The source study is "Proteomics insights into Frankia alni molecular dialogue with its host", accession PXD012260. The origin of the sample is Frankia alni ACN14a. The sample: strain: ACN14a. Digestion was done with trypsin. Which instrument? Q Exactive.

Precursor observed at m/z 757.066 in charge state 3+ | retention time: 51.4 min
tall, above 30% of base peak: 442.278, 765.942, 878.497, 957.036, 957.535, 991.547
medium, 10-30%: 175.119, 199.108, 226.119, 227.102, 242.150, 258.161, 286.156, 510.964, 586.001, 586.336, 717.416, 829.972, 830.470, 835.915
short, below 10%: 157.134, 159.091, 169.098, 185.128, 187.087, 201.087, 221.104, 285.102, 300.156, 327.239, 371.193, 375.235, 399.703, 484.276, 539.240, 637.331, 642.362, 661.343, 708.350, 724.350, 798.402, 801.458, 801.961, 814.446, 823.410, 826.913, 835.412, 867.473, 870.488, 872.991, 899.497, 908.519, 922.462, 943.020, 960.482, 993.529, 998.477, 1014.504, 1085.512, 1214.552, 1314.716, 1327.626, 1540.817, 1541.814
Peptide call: KLAGGPGTFLLESAEHGGVWSR
Assignment confidence: 90%
Formula: C102H157N29O30; Monoisotopic mass: 2268.1651 Da; Protein: Anthranilate synthase component 1 (trpE, Q0RFX6); Protein positions: 42-63; Species: Frankia alni; Observed mass: 2268.176 Da; Order not shown by the fragments: K1-L2, A3-L10, A14-E15, G17-S21
Assignments: y1 at 175.12, y6 at 661.34, y7 at 798.40, y7 2+ at 399.70, y9 at 998.48, y10 at 1085.51, y11 at 1214.55, y12 at 1327.63, y20 2+ at 1014.50, y15-H2O 2+ at 835.92, Imm-W at 159.09
Looks chimeric with: M(ox)HGGPIVTSLDDAHWFDVTR (3+), giving b2 at 285.10, y3 at 375.24, y5 at 637.33, b7 at 708.35, y6 at 823.41